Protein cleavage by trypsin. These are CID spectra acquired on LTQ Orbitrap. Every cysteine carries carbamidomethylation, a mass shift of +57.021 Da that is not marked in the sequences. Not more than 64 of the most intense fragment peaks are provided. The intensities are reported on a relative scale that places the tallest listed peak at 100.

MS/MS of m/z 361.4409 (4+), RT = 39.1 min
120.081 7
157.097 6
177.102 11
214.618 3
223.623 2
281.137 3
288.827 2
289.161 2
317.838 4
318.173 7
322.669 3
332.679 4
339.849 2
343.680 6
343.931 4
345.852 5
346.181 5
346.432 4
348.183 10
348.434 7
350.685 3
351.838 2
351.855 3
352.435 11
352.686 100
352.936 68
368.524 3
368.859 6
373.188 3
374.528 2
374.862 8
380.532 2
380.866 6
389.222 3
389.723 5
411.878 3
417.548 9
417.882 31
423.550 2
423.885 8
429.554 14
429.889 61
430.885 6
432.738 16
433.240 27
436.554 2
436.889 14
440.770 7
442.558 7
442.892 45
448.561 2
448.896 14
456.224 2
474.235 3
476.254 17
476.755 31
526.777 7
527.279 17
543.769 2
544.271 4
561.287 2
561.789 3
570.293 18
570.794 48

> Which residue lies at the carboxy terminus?
Lysine (K)

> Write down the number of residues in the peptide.
14 residues in total.

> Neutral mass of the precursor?
Result 1441.734 Da; calc: (m/z − 1.00728) × 4.

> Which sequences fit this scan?
VGFSTSSLHSHGVK, 99%

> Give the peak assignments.
| m/z | ion |
|---|---|
| 570.293 | y11++ |
| 476.254 | y9++ |
| 432.738 | y8++ |
| 429.554 | y12+++ |
| 526.777 | y10++ |
| 120.081 | F immonium |
| 157.097 | b2 |
| 332.679 | y6++ |
| 317.838 | y9+++ |
| 389.222 | y7++ |
| 373.188 | b4-H2O |
| 474.235 | b5-H2O |
| 380.532 | y11+++ |
| 448.561 | y13+++ |
| 288.827 | y8+++ |
| 561.287 | y11-H2O++ |

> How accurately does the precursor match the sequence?
theoretical_mz=361.4401; error=+2.2 ppm.

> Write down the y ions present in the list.
y6, y7, y8, y9, y10, y11, y12 and y13.

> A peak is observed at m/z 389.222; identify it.
The peak at m/z 389.222 comes from y7++, that is, the last 7 residues (LHSHGVK), charge 2+.